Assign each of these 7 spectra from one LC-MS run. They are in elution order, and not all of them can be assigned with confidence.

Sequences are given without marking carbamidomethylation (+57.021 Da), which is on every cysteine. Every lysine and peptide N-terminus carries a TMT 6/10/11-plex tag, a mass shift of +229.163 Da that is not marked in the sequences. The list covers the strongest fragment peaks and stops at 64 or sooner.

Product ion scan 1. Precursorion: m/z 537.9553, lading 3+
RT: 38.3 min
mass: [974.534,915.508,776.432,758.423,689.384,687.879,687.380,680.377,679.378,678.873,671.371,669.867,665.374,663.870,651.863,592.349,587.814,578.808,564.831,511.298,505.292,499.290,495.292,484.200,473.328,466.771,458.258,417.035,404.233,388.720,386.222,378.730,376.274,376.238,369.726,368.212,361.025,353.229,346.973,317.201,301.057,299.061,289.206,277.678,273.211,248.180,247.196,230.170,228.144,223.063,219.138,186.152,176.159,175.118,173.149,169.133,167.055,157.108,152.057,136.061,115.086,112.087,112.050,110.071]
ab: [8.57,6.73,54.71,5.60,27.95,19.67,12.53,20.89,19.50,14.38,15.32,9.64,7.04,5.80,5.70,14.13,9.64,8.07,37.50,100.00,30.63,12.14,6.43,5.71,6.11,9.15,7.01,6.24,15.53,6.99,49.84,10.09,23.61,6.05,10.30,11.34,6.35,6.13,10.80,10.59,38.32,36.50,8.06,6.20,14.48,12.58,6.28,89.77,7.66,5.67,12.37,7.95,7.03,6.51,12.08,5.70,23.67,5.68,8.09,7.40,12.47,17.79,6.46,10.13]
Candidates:
  SS[+79.9663]PVRPSSEK (confidence 98%)
Monoisotopic mass: 1610.8435 Da | Mass error: +0.4 ppm | Taxon: Homo sapiens | Precursor neutral mass: 1610.844 Da
Fragment ions: 376.274: y1+; 592.349: y3+; 679.378: y4+; 776.432: y5+; 388.720: y5++; 466.771: y6++; 564.831: y8++; 317.201: b1+; 484.200: b2+; 758.423: y5-H2O+; 915.508: y6-NH3+; 458.258: y6-NH3++; 386.222: b2-H3PO4+; 369.726: b5-H3PO4++; 289.206: a1+; 505.292: prec-H3PO4+++; 353.229: internal PVR; 112.087: imm(R-NH3); 230.170: intact tag

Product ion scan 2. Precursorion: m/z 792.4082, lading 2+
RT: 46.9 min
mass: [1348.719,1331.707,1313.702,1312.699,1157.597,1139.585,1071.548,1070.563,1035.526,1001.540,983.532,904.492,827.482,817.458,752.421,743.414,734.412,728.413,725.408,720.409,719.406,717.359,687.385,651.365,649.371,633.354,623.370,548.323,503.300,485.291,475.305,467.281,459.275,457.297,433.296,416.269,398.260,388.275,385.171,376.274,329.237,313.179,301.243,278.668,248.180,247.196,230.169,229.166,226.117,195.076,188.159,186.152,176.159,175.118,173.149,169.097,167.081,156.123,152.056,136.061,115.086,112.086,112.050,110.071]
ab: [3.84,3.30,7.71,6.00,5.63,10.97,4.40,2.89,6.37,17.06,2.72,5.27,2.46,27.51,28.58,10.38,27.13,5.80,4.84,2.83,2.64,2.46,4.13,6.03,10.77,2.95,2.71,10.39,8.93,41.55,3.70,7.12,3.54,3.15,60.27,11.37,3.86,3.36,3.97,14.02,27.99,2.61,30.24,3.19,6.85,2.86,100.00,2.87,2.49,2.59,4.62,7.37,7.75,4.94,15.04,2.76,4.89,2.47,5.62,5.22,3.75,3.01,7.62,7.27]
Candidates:
  VSS[+79.9663]PSPATDGK (confidence 98%)
Monoisotopic mass: 1582.8009 Da | Mass error: +0.6 ppm | Taxon: Homo sapiens | Precursor neutral mass: 1582.802 Da
Fragment ions: 376.274: y1+; 433.296: y2+; 548.323: y3+; 649.371: y4+; 720.409: y5+; 817.458: y6+; 904.492: y7+; 1001.540: y8+; 329.237: b1+; 416.269: b2+; 983.532: y8-H2O+; 1070.563: y9-H3PO4+; 1157.597: y10-H3PO4+; 398.260: b2-H2O+; 485.291: b3-H3PO4+; 301.243: a1+; 388.275: a2+; 743.414: prec-H3PO4++; 169.097: internal PA; 385.171: internal PATD; 230.169: intact tag

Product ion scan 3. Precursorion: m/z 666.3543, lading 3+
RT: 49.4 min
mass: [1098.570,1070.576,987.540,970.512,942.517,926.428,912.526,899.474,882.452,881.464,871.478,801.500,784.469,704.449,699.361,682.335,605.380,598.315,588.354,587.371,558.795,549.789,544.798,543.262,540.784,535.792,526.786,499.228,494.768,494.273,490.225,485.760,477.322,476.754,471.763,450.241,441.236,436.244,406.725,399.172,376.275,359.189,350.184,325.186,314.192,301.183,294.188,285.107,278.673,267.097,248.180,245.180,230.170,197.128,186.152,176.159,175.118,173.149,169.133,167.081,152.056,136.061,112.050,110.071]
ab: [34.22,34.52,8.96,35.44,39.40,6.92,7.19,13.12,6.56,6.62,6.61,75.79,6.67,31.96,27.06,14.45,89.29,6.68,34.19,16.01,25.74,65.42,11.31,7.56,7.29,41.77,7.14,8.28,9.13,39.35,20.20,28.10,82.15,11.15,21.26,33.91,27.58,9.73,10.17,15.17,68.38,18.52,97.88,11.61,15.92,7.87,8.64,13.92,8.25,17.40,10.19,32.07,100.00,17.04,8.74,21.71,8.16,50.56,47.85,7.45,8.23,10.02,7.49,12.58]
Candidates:
  S[+79.9663]REDLSAQPVQTK (confidence 99%)
Monoisotopic mass: 1996.0396 Da | Mass error: +0.7 ppm | Taxon: Homo sapiens | Precursor neutral mass: 1996.041 Da
Fragment ions: 376.275: y1+; 477.322: y2+; 605.380: y3+; 704.449: y4+; 801.500: y5+; 399.172: b4++; 499.228: b6++; 587.371: y3-H2O+; 588.354: y3-NH3+; 294.188: y3-H2O++; 784.469: y5-NH3+; 912.526: y6-NH3+; 699.361: b4-H3PO4+; 350.184: b4-H3PO4++; 406.725: b5-H3PO4++; 899.474: b6-H3PO4+; 450.241: b6-H3PO4++; 490.225: b6-H2O++; 970.512: b7-H3PO4+; 485.760: b7-H3PO4++; 1098.570: b8-H3PO4+; 549.789: b8-H3PO4++; 598.315: b9-H3PO4++; 169.133: internal PV-CO; 197.128: internal PV; 325.186: internal QPV; 230.170: intact tag

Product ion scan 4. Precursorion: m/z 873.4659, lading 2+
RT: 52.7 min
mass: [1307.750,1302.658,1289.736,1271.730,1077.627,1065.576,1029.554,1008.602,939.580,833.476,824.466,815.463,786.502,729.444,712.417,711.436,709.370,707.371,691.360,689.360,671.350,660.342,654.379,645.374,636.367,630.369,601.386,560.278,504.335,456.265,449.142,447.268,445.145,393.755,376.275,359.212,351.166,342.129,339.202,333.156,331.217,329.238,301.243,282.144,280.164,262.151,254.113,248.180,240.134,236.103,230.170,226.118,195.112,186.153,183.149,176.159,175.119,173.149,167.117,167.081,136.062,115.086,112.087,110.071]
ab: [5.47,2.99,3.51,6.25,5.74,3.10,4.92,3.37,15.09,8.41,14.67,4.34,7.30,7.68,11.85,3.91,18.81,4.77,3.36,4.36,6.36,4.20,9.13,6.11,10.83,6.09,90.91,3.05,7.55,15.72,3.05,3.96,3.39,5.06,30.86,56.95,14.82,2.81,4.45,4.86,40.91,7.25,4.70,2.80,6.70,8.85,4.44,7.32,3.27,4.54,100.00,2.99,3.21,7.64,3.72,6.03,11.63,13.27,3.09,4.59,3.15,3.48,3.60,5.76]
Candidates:
  EPPSS[+79.9663]PLQPQK (confidence 85%)
  EPPS[+79.9663]SPLQPQK (confidence 15%)
Same sequence; the site is what is uncertain.
Monoisotopic mass: 1744.9166 Da | Mass error: +0.3 ppm | Taxon: Homo sapiens | Precursor neutral mass: 1744.917 Da
Fragment ions for the first candidate: 376.275: y1+; 504.335: y2+; 601.386: y3+; 729.444: y4+; 939.580: y6+; 359.212: b1+; 456.265: b2+; 711.436: y4-H2O+; 712.417: y4-NH3+; 1008.602: y7-H3PO4+; 1289.736: y10-H3PO4+; 645.374: y10-H3PO4++; 709.370: b5-H3PO4+; 331.217: a1+; 167.117: internal PP-CO; 195.112: internal PP; 226.118: internal QP; 282.144: internal PPS; 339.202: internal PLQ; 449.142: internal PPSS[+79.9663]; 230.170: intact tag

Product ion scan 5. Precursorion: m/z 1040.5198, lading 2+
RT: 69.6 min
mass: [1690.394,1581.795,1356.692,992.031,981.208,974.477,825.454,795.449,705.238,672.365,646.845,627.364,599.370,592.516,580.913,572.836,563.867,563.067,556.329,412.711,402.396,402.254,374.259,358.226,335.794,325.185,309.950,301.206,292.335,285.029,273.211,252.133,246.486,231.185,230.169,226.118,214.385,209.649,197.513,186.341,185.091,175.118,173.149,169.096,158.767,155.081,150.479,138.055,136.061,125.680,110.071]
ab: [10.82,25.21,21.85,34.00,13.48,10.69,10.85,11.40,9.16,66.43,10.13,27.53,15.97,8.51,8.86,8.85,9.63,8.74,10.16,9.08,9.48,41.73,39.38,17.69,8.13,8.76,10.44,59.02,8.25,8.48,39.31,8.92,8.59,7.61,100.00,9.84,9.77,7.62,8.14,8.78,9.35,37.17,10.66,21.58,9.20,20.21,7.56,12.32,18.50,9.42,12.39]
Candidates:
  ATPGAPALTSMT[+79.9663]PTAVER (confidence 40%)
  ATPGAPALT[+79.9663]SMTPTAVER (confidence 30%)
  ATPGAPALTS[+79.9663]MTPTAVER (confidence 20%)
Same sequence; the site is what is uncertain.
Taxon: Homo sapiens | Precursor neutral mass: 2079.025 Da
Fragment ions for the first candidate: 175.118: y1+; 672.365: y6+; 301.206: b1+; 402.254: b2+; 556.329: b4+; 627.364: b5+; 795.449: b7+; 273.211: a1+; 374.259: a2+; 599.370: a5+; 226.118: internal PGA; 230.169: intact tag

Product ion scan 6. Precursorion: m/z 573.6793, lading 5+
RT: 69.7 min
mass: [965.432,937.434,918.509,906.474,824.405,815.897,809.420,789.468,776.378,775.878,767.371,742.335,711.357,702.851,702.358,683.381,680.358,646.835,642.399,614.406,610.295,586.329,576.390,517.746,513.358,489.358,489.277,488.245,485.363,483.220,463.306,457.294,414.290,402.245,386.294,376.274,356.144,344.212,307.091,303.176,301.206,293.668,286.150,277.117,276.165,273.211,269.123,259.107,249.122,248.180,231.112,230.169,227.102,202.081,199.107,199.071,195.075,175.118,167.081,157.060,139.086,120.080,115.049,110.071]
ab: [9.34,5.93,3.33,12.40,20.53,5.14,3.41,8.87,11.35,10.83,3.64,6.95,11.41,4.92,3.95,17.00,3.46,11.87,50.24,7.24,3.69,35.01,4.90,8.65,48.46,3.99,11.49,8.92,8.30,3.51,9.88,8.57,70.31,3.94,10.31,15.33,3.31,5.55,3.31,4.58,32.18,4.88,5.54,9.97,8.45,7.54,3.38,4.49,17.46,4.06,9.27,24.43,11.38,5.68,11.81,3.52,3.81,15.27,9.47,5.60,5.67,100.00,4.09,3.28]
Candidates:
  ALVEFESNPEETREPGS[+79.9663]PPSVQR (confidence 99%)
Monoisotopic mass: 2863.3592 Da | Mass error: +0.3 ppm | Taxon: Homo sapiens | Precursor neutral mass: 2863.360 Da
Fragment ions: 175.118: y1+; 303.176: y2+; 402.245: y3+; 489.277: y4+; 586.329: y5+; 293.668: y5++; 683.381: y6+; 301.206: b1+; 414.290: b2+; 513.358: b3+; 642.399: b4+; 789.468: b5+; 918.509: b6+; 286.150: y2-NH3+; 809.420: y8-H3PO4+; 906.474: y9-H3PO4+; 646.835: y12-H3PO4++; 711.357: y13-H3PO4++; 775.878: y14-H3PO4++; 824.405: y15-H3PO4++; 273.211: a1+; 386.294: a2+; 485.363: a3+; 614.406: a4+; 199.107: internal PE-CO; 202.081: internal SN; 227.102: internal PE; 249.122: internal EF-CO; 259.107: internal EF-H2O; 277.117: internal EF; 356.144: internal PEE; 742.335: internal PEETRE; 120.080: imm(F); 230.169: intact tag; 776.378: y14-H3PO4++ isotope

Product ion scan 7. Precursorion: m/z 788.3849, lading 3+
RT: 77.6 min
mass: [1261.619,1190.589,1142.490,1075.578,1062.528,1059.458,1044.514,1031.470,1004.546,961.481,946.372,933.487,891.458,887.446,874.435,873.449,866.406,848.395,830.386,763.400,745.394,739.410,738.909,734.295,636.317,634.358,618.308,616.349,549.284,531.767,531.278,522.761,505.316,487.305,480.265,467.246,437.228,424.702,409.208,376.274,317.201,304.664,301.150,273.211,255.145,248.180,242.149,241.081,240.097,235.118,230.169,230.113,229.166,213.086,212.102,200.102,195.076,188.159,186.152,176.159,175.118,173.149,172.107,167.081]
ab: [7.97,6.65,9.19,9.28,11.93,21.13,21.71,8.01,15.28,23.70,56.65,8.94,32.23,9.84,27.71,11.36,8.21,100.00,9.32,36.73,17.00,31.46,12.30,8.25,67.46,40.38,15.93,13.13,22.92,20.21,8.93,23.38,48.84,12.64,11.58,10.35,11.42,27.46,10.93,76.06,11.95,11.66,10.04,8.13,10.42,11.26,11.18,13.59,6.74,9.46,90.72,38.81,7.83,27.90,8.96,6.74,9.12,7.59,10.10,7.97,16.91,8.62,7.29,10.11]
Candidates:
  SYS[+79.9663]SPDITQAIQEEEK (confidence 65%)
  SYSS[+79.9663]PDITQAIQEEEK (confidence 35%)
Same sequence; the site is what is uncertain.
Taxon: Homo sapiens | Precursor neutral mass: 2362.133 Da
Fragment ions for the first candidate: 376.274: y1+; 505.316: y2+; 634.358: y3+; 763.400: y4+; 891.458: y5+; 1004.546: y6+; 1075.578: y7+; 317.201: b1+; 480.265: b2+; 734.295: b4+; 946.372: b6+; 1059.458: b7+; 487.305: y2-H2O+; 616.349: y3-H2O+; 745.394: y4-H2O+; 873.449: y5-H2O+; 874.435: y5-NH3+; 437.228: y5-H2O++; 549.284: b3-H3PO4+; 636.317: b4-H3PO4+; 848.395: b6-H3PO4+; 961.481: b7-H3PO4+; 1062.528: b8-H3PO4+; 1142.490: b8-H2O+; 1190.589: b9-H3PO4+; 1261.619: b10-H3PO4+; 172.107: internal QA-CO; 200.102: internal QA; 212.102: internal TQ-H2O; 213.086: internal PD; 230.113: internal TQ; 242.149: internal IQ; 301.150: internal TQA; 230.169: intact tag

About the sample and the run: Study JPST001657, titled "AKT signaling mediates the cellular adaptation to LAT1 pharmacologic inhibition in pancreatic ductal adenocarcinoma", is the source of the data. The sample was prepared from Homo sapiens. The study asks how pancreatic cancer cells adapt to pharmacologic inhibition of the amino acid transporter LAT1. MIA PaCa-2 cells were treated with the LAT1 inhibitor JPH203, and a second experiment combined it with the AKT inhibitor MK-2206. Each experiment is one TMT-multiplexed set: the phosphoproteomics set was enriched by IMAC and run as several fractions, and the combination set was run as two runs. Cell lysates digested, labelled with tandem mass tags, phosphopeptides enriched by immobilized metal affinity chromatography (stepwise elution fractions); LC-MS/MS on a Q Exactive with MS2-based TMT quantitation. Peptides were generated by digestion with trypsin. The instrument used was Q Exactive.